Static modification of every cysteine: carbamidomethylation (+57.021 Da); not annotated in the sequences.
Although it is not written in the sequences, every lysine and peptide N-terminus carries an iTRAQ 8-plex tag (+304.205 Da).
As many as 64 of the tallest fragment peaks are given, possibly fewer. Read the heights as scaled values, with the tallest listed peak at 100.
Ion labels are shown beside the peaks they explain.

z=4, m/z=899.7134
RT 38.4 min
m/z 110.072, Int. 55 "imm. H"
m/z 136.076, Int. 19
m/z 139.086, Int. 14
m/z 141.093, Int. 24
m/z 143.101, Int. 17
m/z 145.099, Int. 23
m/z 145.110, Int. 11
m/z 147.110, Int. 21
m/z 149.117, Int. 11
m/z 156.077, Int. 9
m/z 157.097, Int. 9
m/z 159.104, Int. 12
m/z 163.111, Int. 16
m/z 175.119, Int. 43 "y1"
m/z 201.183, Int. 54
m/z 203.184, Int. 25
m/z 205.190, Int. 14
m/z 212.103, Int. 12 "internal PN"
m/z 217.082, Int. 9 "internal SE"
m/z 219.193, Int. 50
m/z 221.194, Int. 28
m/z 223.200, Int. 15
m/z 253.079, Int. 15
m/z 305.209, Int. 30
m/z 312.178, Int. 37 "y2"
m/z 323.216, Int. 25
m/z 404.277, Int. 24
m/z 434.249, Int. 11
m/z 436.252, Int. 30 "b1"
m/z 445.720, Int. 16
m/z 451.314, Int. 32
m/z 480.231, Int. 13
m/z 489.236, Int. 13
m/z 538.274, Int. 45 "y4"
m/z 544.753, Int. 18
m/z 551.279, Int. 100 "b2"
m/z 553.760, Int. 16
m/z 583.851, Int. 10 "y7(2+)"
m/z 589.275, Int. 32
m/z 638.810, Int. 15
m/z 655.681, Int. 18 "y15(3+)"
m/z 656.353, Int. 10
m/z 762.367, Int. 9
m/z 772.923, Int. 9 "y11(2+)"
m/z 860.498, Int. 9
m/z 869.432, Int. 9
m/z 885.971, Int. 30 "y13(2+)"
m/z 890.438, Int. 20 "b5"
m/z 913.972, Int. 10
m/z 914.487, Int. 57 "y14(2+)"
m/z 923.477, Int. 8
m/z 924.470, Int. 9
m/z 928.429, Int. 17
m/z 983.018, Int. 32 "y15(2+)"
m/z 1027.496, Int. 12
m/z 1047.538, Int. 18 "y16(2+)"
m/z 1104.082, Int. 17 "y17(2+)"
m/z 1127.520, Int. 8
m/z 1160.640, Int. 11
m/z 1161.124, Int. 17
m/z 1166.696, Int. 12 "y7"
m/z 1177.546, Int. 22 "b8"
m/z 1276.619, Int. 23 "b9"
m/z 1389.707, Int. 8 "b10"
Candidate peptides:
#1 MDPNQSEAVIIEHGPEFSGSPVKPEHR, 0.99
PTMs: only the fixed ones | Elemental formula: C143[13C]14H247N43[15N]2O49S | Monoisotopic mass: 3594.8350 Da | Precursor mass error: -2.9 ppm | Matched intensity: 44% | Bond coverage: 15 of 26 | Order not fixed by the main ion series: P3-Q5, S6-A8, P15-E16, F17-S20, P21-K23, P24-E25

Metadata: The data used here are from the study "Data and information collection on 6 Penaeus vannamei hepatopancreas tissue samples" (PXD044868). The sample was prepared from Penaeus vannamei. Experimental condition: material: hepatopancreas; treatment: white spot syndrome virus infection; time: 12 h post infection. The enzyme used for digestion was trypsin. What were the spectra measured on? Q Exactive HF.